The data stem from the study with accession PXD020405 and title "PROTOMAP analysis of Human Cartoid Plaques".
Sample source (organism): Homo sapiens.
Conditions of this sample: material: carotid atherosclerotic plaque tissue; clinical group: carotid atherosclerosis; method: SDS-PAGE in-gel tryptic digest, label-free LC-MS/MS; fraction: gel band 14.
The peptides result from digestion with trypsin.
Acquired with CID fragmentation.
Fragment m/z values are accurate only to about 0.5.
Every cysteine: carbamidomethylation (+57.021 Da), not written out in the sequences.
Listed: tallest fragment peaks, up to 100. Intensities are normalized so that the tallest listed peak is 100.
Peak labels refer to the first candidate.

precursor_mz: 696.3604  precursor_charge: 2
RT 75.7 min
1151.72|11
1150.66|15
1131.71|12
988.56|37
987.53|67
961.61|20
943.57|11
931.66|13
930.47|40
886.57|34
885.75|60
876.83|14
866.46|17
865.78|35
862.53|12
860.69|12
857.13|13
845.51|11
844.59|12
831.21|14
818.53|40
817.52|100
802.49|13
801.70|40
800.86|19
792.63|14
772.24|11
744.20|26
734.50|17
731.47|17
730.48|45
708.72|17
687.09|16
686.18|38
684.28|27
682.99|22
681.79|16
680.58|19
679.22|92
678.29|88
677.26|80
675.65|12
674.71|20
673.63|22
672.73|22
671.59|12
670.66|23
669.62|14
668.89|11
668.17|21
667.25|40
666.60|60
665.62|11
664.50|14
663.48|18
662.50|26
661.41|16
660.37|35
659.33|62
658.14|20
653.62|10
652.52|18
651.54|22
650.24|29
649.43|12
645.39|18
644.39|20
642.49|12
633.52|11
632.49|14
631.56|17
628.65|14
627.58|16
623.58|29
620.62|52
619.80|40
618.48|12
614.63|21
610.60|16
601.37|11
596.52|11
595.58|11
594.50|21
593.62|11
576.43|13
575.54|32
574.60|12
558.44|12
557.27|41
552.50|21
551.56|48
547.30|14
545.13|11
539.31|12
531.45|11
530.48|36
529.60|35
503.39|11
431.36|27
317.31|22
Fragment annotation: 431.36: y3 +K[Acetyl]NK; 530.48: y4 +V; 659.33: y5 +E; 730.48: y6 +A; 817.52: y7 +S; 930.47: y8 +L; 987.53: y9 +G; 1150.66: y10 +Y; 575.54: b6; 662.50: b7 +S; 862.53: b9 +AE; 961.61: b10 +V; 1131.71: b11 +K[Acetyl]; 644.39: b7-H2O; 943.57: b10-H2O; 531.45: y4 iso1; 576.43: b6 iso1; 660.37: y5 iso1; 731.47: y6 iso1; 818.53: y7 iso1; 931.66: y8 iso1; 988.56: y9 iso1; 1151.72: y10 iso1
Match: GPSYGLSAEVK[Acetyl]NK (85%); or GPSYGLSAEVKNK[Acetyl] (5%)
Molecular formula: C61H98N16O21 | Theoretical neutral mass: 1390.7092 Da | From protein: Calponin-3 (CNN3, Q15417) | Residues: 7-19 | Taxon: Homo sapiens | Order not fixed by the main ion series: G1-S3, N12-K13